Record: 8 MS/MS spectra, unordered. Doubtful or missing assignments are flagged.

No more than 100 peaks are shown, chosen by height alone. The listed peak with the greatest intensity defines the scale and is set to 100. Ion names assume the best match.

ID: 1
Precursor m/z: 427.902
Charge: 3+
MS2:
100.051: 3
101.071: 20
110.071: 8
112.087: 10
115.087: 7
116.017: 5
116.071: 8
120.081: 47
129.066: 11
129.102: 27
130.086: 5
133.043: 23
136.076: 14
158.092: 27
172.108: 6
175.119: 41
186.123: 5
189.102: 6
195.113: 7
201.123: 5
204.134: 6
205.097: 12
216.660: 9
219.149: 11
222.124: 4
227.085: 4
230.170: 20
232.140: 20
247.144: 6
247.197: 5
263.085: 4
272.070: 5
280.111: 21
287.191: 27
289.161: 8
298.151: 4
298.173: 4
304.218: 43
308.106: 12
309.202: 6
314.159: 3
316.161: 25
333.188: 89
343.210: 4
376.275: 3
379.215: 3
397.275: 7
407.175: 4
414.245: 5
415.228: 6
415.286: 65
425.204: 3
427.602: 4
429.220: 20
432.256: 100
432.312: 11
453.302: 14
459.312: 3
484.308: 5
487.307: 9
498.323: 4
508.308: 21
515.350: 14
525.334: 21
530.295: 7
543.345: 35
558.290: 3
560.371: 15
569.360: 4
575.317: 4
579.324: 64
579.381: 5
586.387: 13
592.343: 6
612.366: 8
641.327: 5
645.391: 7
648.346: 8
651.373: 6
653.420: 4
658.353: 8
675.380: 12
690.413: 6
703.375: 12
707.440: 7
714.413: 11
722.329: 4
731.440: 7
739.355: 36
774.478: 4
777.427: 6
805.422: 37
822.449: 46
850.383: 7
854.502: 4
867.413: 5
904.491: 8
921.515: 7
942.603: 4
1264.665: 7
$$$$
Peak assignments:
101.07 → Imm-Q
112.09 → Imm-R-NH3
120.08 → Imm-F
133.04 → Imm-C(cam)
158.09 → y1-NH3
175.12 → y1
201.12 → int(VT)
219.15 → int(FV-CO)
230.17 → intact tag
232.14 → y2
247.14 → int(FV)
280.11 → int(C[Carbamidomethyl]F-CO)
308.11 → int(C[Carbamidomethyl]F)
316.16 → y3-NH3
333.19 → y3
397.28 → b2-H2O
407.18 → int(C[Carbamidomethyl]FV)
414.25 → y4-H2O
415.23 → y4-NH3
415.29 → b2
425.20 → y7-H2O 2+
432.26 → y4
515.35 → a3
525.33 → b3-H2O
543.35 → b3
579.32 → y5
675.38 → a4
703.38 → b4
722.33 → y6-NH3
739.36 → y6
850.38 → y7-NH3
867.41 → y7
Assignment: GK[TMT6plex]QC[Carbamidomethyl]FVTGR
Estimated confidence: 99%
Intensity explained: 56%; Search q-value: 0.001; Source protein: Large ribosomal subunit protein bL28 (rpmB, P66152); Organism: Staphylococcus aureus

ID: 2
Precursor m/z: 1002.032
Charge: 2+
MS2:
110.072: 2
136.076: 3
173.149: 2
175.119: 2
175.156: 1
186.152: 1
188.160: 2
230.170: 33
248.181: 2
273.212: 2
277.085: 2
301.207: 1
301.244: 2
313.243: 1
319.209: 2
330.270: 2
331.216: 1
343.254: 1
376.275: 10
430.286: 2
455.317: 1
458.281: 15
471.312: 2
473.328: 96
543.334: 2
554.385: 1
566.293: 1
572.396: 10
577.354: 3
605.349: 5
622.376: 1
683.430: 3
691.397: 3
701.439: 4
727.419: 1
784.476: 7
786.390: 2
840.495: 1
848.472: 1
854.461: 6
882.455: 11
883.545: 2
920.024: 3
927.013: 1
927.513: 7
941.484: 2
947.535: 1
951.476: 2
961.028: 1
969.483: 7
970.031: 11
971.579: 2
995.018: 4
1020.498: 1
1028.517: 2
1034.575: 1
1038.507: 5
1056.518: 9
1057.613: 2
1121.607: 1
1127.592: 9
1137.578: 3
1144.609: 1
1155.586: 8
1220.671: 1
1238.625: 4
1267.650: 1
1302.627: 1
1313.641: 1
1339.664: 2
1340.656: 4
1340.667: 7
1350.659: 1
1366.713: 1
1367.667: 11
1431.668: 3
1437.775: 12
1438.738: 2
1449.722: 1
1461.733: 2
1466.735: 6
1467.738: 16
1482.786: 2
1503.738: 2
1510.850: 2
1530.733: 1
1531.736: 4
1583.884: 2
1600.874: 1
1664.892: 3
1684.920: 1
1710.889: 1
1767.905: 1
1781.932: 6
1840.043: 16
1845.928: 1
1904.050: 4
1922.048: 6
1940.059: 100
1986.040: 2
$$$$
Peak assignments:
136.08 → Imm-Y
230.17 → intact tag
376.28 → y1
430.29 → a1
455.32 → y2-H2O
458.28 → b1
473.33 → y2
554.39 → y3-H2O
572.40 → y3
577.35 → a2
605.35 → b2
683.43 → y4-H2O
691.40 → a3
701.44 → y4
784.48 → y5-CH4SO
848.47 → y5
854.46 → a4
882.46 → b4
883.55 → y6-CH4SO
947.54 → y6
951.48 → b5-H2O
969.48 → b5
970.03 → precursor-CH4SO 2+
1028.52 → a6
1034.58 → y7
1038.51 → b6-H2O
1056.52 → b6
1057.61 → y8-CH4SO
1121.61 → y8
1127.59 → a7
1137.58 → b7-H2O
1155.59 → b7
1220.67 → y9-CH4SO
1238.63 → b8-CH4SO
1267.65 → y9-NH3
1302.63 → b8
1367.67 → b9-CH4SO
1431.67 → b9
1466.74 → b10-CH4SO
1530.73 → b10
Assignment: [TMT6plex]-K[Succinyl]FNYSSVM[Oxidation]EVPK[TMT6plex]
Estimated confidence: 90%
Intensity explained: 54%; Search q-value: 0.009; Source protein: Large ribosomal subunit protein uL5 (rplE, Q99S33); Organism: Staphylococcus aureus

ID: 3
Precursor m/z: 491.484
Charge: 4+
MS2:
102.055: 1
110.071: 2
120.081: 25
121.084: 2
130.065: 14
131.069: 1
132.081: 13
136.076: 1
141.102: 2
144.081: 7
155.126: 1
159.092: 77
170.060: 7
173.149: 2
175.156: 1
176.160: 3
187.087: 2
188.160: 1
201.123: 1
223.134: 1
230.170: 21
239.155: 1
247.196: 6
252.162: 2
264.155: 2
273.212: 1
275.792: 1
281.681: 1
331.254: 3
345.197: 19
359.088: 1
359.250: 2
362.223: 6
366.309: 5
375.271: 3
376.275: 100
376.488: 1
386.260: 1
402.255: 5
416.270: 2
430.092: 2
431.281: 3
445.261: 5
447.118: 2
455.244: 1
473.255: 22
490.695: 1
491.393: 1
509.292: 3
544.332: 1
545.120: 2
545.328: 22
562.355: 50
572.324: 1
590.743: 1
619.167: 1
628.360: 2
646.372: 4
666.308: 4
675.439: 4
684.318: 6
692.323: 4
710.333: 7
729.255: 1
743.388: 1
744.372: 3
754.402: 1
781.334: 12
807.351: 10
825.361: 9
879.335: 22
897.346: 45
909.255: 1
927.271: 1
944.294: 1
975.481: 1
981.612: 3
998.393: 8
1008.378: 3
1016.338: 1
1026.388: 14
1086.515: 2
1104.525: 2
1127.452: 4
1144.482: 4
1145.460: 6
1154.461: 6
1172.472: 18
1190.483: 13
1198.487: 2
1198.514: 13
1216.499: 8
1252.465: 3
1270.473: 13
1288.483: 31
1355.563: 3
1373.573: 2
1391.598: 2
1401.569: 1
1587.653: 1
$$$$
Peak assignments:
102.06 → Imm-E
120.08 → Imm-F
121.08 → Imm-F isotope
159.09 → Imm-W
230.17 → intact tag
281.68 → y2 2+
345.20 → b1
359.25 → y1-NH3
376.28 → y1
430.09 → int(D[Cation:Ca]EF)
445.26 → a2
455.24 → b2-H2O
473.26 → b2
544.33 → a3
545.12 → int(DD[Cation:Ca]EF)
545.33 → y2-NH3
562.36 → y2
572.32 → b3
675.44 → y3
744.37 → b5
879.34 → b6-H2O
897.35 → b6
998.39 → a7
1008.38 → b7-H2O
1026.39 → b7
1270.47 → b9-H2O
1288.48 → b9
1373.57 → a10
1391.60 → y9
1401.57 → b10
1587.65 → b11
Assignment: [TMT6plex]-DQVGDDEFDLWK[TMT6plex] plus a calcium ion in place of two protons (+37.947 Da), site not determined
Estimated confidence: 90%

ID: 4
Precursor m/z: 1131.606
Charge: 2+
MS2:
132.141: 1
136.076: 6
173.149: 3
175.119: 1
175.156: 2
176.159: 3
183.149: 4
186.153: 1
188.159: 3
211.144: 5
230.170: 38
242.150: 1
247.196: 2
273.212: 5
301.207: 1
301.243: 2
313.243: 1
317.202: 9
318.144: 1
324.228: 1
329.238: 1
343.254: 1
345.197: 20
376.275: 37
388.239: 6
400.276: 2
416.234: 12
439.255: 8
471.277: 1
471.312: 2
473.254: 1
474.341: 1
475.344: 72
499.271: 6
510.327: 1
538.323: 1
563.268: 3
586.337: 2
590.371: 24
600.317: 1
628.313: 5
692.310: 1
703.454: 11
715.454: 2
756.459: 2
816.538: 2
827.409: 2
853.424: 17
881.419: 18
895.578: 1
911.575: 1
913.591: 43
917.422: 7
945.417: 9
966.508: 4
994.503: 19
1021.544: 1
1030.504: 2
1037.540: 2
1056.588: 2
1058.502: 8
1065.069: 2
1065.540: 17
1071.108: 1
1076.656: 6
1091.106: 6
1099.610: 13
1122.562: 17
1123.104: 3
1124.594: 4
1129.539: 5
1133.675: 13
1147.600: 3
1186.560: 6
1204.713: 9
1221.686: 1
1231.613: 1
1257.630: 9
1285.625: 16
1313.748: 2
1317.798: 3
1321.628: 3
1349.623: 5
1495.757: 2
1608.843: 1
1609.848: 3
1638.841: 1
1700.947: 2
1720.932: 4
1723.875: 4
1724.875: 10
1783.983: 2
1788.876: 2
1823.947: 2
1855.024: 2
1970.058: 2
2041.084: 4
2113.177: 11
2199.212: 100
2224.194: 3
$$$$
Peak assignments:
136.08 → Imm-Y
183.15 → int(PL-CO)
211.14 → int(PL)
230.17 → intact tag
242.15 → int(LAG)
317.20 → a1
318.14 → int(GYP)
324.23 → int(PLI)
345.20 → b1
376.28 → y1
388.24 → a2
416.23 → b2
439.26 → int(PLID)
475.34 → y2
499.27 → b3-CH4SO
538.32 → int(PLIDV)
563.27 → b3
590.37 → y3
628.31 → b4-CH4SO
692.31 → b4
703.45 → y4
816.54 → y5
881.42 → b7-CH4SO
895.58 → y6-H2O
913.59 → y6
917.42 → a7
945.42 → b7
994.50 → b8-CH4SO
1030.50 → a8
1058.50 → b8
1065.54 → b9-CH4SO
1076.66 → y7
1099.61 → precursor-CH4SO 2+
1122.56 → b10-CH4SO
1123.10 → precursor-NH3 2+
1129.54 → b9
1133.68 → y8
1186.56 → b10
1204.71 → y9
1285.63 → b11-CH4SO
1317.80 → y10
1321.63 → a11
1349.62 → b11
1495.76 → b13-CH4SO
1608.84 → b14-CH4SO
1723.88 → b15-CH4SO
Assignment: [TMT6plex]-DAM[Oxidation]EN[Ammonia-loss]GVLAGYPLIDVK[TMT6plex]
Estimated confidence: 70%

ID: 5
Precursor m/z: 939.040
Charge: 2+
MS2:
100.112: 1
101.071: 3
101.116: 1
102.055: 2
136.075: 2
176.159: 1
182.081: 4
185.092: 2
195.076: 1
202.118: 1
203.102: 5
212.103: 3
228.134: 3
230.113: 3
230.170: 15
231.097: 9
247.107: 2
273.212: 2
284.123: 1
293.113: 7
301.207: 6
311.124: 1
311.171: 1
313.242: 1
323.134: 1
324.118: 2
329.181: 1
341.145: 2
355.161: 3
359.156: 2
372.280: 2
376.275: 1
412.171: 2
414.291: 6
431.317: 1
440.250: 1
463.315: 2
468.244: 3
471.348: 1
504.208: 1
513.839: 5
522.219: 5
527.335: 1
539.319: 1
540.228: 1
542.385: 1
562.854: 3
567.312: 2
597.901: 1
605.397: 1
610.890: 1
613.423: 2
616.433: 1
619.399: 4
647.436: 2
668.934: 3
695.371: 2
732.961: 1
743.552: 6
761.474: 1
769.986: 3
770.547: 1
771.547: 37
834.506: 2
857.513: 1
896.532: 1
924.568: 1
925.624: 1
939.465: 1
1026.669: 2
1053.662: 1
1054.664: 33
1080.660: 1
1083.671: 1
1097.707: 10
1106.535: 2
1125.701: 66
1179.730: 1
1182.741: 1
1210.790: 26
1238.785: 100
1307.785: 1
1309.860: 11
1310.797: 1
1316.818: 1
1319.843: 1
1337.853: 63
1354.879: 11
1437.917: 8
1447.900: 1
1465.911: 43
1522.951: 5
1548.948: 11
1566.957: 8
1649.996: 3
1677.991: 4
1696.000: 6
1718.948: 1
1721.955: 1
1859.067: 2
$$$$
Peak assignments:
101.07 → Imm-Q
102.06 → Imm-E
136.08 → Imm-Y
182.08 → y1
202.12 → int(QT-CO)
203.10 → int(TE-CO)
212.10 → int(QT-H2O)
228.13 → int(VQ)
230.11 → int(QT)
230.17 → intact tag
231.10 → int(TE)
273.21 → a1
284.12 → int(PGE)
293.11 → y2-H2O
301.21 → b1
311.12 → y2
311.17 → int(VQT-H2O)
329.18 → int(VQT)
341.15 → int(QTE-H2O)
355.16 → int(PGEA)
359.16 → int(QTE)
412.17 → y3
414.29 → b2
468.24 → int(PGEAL)
471.35 → int(LK[TMT6plex])
522.22 → y4-H2O
540.23 → y4
567.31 → int(PGEALV)
610.89 → b8-H2O 2+
743.55 → a3
771.55 → b3
925.62 → b5
1026.67 → a6
1054.66 → b6
1097.71 → a7
1106.54 → y10
1125.70 → b7
1210.79 → a8
1238.79 → b8
1309.86 → a9
1319.84 → b9-H2O
1337.85 → b9
1437.92 → a10
1447.90 → b10-H2O
1465.91 → b10
1548.95 → b11-H2O
1566.96 → b11
1677.99 → b12-H2O
1696.00 → b12
Assignment: [TMT6plex]-ALK[TMT6plex]PGEALVQTEY
Estimated confidence: 99%
Intensity explained: 86%; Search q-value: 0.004; Source protein: Alcohol dehydrogenase (adh, Q99W07); Organism: Staphylococcus aureus

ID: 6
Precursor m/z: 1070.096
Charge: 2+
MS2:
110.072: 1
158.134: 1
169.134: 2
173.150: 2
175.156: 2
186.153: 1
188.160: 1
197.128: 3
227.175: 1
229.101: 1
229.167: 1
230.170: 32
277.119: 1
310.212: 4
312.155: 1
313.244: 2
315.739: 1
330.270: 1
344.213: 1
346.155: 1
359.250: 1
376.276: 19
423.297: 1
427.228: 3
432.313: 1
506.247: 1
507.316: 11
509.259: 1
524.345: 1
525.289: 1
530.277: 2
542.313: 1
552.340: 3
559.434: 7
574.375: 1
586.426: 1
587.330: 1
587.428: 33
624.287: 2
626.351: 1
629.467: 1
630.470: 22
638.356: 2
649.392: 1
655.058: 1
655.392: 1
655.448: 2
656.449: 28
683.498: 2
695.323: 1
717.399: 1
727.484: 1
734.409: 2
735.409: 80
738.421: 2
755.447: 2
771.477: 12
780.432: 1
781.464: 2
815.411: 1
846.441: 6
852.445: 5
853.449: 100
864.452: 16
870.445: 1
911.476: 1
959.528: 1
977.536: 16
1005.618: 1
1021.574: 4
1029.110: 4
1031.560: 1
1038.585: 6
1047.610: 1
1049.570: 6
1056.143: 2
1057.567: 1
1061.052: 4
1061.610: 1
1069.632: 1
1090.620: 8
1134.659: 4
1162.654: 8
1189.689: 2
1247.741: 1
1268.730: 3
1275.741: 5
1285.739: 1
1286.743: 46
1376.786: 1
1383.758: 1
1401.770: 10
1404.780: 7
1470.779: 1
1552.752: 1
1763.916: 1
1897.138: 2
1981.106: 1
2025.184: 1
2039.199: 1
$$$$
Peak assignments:
169.13 → int(PV-CO)
197.13 → int(PV)
227.18 → int(IL)
229.10 → int(PM)
230.17 → intact tag
310.21 → int(PVI)
312.16 → int(DPV)
359.25 → y1-NH3
376.28 → y1
423.30 → int(PVIL)
507.32 → y2
552.34 → int(PVILE)
559.43 → a1
587.43 → b1
638.36 → y3
649.39 → int(PVILEP)
717.40 → y4-H2O
735.41 → y4
738.42 → b2
846.44 → y5-H2O
853.45 → b3
864.45 → y5
959.53 → y6-H2O
977.54 → y6
1021.57 → a5
1031.56 → b5-H2O
1049.57 → b5
1090.62 → y7
1134.66 → a6
1162.65 → b6
1189.69 → y8
1247.74 → a7
1268.73 → y9-H2O
1275.74 → b7
1286.74 → y9
1376.79 → a8
1383.76 → y10-H2O
1401.77 → y10
1404.78 → b8
1552.75 → y11
1763.92 → b11
Assignment: [TMT6plex]-K[TMT6plex]C[Trioxidation]DPVILEPMMK[TMT6plex]
Estimated confidence: 90%
Intensity explained: 76%

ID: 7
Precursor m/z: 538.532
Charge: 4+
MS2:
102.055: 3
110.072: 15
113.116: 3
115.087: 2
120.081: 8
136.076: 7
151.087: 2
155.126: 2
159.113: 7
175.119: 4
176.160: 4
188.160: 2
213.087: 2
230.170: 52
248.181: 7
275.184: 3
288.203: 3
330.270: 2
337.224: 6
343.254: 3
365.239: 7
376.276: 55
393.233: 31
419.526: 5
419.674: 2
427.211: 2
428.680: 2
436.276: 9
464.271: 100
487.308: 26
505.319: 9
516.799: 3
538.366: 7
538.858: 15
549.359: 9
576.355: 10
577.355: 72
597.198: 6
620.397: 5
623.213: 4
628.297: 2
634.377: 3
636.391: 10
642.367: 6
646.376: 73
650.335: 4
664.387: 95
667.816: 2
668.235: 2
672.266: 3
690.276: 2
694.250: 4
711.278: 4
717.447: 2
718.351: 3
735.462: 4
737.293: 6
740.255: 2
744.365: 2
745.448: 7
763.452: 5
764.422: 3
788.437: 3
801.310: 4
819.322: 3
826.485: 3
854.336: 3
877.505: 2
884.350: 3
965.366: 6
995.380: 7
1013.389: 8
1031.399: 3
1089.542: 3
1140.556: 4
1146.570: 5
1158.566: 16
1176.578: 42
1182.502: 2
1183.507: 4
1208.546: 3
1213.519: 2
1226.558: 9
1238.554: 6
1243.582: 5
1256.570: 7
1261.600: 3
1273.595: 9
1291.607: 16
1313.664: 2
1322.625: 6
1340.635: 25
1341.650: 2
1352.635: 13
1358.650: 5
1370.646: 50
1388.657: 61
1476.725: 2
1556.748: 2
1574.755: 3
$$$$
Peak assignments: no assignments
Assignment: none found

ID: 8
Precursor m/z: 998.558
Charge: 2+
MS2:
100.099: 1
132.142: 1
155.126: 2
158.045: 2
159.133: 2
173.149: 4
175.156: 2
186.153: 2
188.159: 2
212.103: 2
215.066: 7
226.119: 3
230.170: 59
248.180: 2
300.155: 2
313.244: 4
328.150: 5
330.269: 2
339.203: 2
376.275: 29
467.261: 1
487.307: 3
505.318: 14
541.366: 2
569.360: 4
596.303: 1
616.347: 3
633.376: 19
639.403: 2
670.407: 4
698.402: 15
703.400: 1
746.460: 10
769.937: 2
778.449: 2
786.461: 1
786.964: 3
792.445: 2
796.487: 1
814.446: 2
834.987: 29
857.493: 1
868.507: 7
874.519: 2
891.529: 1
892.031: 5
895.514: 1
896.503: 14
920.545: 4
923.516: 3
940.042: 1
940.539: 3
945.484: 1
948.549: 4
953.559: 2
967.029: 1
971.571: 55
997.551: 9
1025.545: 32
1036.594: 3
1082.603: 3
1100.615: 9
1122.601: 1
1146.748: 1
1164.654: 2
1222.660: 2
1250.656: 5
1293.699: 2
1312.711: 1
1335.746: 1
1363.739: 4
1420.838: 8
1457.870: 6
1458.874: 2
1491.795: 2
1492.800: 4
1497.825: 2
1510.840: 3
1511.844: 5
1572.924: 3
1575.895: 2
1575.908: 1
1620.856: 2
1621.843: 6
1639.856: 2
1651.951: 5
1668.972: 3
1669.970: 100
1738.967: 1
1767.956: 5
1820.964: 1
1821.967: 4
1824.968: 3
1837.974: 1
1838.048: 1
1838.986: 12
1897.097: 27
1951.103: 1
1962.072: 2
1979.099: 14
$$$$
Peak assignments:
230.17 → intact tag
339.20 → int(PQI)
376.28 → y1
467.26 → int(PQIQ)
487.31 → y2-H2O
505.32 → y2
596.30 → int(PQIQE)
616.35 → y3-NH3
633.38 → y3
746.46 → y4
857.49 → y5-NH3
868.51 → a6
874.52 → y5
896.50 → b6
953.56 → y6-H2O
971.57 → y6
997.55 → a7
1025.55 → b7
1082.60 → y7-H2O
1100.62 → y7
1122.60 → b8
1222.66 → a9
1250.66 → b9
1335.75 → a10
1363.74 → b10
1491.80 → b11
1620.86 → b12
Assignment: [TMT6plex]-GGLPNK[Succinyl]EPQIQEK[TMT6plex]
Estimated confidence: 90%
Intensity explained: 44%; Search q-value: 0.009

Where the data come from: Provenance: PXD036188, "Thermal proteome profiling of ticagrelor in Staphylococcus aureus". The origin of the sample is Staphylococcus aureus. Cells or lysate treated with ticagrelor doses, heated across a temperature range; soluble protein collected, processed by modified SP3, trypsin-digested, TMT-labelled, analysed by shotgun LC-MS/MS on a Q Exactive Orbitrap. enzyme=trypsin. The instrument was Q Exactive.